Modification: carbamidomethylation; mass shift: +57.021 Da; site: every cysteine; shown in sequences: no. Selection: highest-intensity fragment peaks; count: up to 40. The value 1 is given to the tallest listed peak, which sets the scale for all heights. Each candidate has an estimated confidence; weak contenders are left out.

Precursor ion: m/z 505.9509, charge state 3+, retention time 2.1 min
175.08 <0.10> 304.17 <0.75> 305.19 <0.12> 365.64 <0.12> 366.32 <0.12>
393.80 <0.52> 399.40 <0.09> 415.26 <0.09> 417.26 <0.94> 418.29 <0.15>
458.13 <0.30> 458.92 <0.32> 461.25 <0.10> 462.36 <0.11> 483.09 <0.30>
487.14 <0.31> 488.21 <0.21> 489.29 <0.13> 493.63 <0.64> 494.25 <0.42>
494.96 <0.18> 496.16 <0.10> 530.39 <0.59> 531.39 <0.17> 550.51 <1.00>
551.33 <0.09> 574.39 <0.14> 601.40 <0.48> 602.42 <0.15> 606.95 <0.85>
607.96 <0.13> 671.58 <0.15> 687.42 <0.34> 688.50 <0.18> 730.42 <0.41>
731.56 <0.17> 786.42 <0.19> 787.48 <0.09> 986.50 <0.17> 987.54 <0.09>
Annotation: 175.08 [y1]; 304.17 [y2]; 365.64 [y6^2+]; 393.80 [b7^2+]; 415.26 [y7^2+]; 417.26 [y3]; 418.29 [y3 isotope]; 458.13 [b8^2+]; 493.63 [b9^2+]; 530.39 [y4]; 531.39 [y4 isotope]; 550.51 [b10^2+]; 574.39 [b5]; 601.40 [y5]; 602.42 [y5 isotope]; 606.95 [b11^2+]; 671.58 [b12^2+]; 687.42 [b6]; 688.50 [b6 isotope]; 730.42 [y6]; 731.56 [y6 isotope]; 786.42 [b7]; 787.48 [b7 isotope]; 986.50 [b9]; 987.54 [b9 isotope]
Best match: (+26.02)-FLTADIVEAILER
P(correct): 75%
Precursor neutral mass: 1514.831 Da

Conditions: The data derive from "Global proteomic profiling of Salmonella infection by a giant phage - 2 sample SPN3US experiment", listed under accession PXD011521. The peptides come from proteins digested with trypsin. The instrument used was LTQ Orbitrap Velos. Fragment tolerance: 0.5 m/z.